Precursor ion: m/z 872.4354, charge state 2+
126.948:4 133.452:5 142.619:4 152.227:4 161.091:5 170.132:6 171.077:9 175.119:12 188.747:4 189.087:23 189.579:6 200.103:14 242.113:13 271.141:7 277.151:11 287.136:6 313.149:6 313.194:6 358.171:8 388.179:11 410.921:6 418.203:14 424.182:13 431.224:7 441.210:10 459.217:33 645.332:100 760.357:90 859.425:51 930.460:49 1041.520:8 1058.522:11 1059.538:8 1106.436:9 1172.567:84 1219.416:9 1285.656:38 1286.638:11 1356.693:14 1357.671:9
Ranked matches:
1. TSAQAINQAVN[Deamidated]NLNER (probable)
PTMs: deamidation on N11 | Chemical formula: C70H118N24O28 | Calculated mass: 1742.8547 Da | Error: +0.9 ppm | Share of listed intensity explained: 83% | Backbone bonds with an ion: 11 of 15 | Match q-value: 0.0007 | Observed mass: 1742.856 Da
Peak labels: 161.091 -> a2, 171.077 -> b2-H2O, 175.119 -> y1, 189.087 -> b2, 200.103 -> int(AQ), 242.113 -> b3-H2O, 271.141 -> int(AQA), 287.136 -> y2-NH3, 358.171 -> int(SAQA), 388.179 -> b4, 418.203 -> y3, 431.224 -> a5, 441.210 -> b5-H2O, 459.217 -> b5, 645.332 -> y5, 760.357 -> y6, 859.425 -> y7, 930.460 -> y8, 1058.522 -> y9, 1172.567 -> y10, 1285.656 -> y11, 1356.693 -> y12

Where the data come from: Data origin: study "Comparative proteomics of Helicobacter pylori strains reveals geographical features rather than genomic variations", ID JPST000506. Experimental condition: organism: Helicobacter pylori. Proteins were proteolysed with trypsin.